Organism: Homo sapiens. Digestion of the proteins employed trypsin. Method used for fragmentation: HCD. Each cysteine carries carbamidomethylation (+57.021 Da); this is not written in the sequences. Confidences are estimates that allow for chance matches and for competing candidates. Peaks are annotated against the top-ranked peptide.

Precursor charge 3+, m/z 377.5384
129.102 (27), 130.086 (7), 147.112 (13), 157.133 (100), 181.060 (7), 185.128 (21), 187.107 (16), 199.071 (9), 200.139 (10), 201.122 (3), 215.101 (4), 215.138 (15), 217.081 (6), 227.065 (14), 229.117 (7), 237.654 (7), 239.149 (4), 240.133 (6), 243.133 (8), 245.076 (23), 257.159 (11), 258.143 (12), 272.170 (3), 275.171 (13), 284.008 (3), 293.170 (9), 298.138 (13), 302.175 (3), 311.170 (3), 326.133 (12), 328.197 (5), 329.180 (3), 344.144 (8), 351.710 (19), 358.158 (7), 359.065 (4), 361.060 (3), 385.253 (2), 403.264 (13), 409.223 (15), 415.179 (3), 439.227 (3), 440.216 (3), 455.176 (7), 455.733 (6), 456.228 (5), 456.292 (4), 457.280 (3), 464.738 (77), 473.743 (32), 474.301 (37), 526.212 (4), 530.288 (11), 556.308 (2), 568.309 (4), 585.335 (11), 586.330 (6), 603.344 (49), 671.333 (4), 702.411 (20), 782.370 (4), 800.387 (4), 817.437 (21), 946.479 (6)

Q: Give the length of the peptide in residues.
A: Length: 10 residues.

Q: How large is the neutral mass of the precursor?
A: With 1.00728 as the proton mass, (m/z − 1.00728) × 3 = 1129.593 Da.

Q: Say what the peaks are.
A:
| m/z | ion |
|---|---|
| 147.112 | y(1) |
| 275.171 | y(2) |
| 403.264 | y(3) |
| 474.301 | y(4) |
| 237.654 | y(4)(2+) |
| 603.344 | y(5) |
| 302.175 | y(5)(2+) |
| 702.411 | y(6) |
| 351.710 | y(6)(2+) |
| 817.437 | y(7) |
| 409.223 | y(7)(2+) |
| 946.479 | y(8) |
| 473.743 | y(8)(2+) |
| 530.288 | y(9)(2+) |
| 185.128 | b(2) |
| 129.102 | y(1)-18 |
| 130.086 | y(1)-17 |
| 257.159 | y(2)-18 |
| 258.143 | y(2)-17 |
| 385.253 | y(3)-18 |
| 456.292 | y(4)-18 |
| 457.280 | y(4)-17 |
| 585.335 | y(5)-18 |
| 293.170 | y(5)-18(2+) |
| 464.738 | y(8)-18(2+) |
| 157.133 | a(2) |
| 187.107 | int. DV-28 |
| 200.139 | int. AK |
| 201.122 | int. VE-28 |
| 215.101 | int. DV |
| 215.138 | int. LE-28 |
| 217.081 | int. ED-28 |
| 227.065 | int. ED-18 |
| 229.117 | int. VE |
| 243.133 | int. LE |
| 245.076 | int. ED |
| 311.170 | int. EAK-18 |
| 326.133 | int. EDV-18 |
| 328.197 | int. AKQ |
| 329.180 | int. EAK |
| 344.144 | int. EDV |
| 358.158 | int. LED |
| 415.179 | int. DVEA |

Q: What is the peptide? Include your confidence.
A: ALEDVEAKQK
Estimated probability: 99%

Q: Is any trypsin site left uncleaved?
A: The sequence shows 1: after K8.

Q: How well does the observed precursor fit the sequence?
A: theoretical_mz=377.5399; error=-4.0 ppm.

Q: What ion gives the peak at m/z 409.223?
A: For m/z 409.223, the assignment is y(7)(2+): the last 7 residues (DVEAKQK), charge 2+.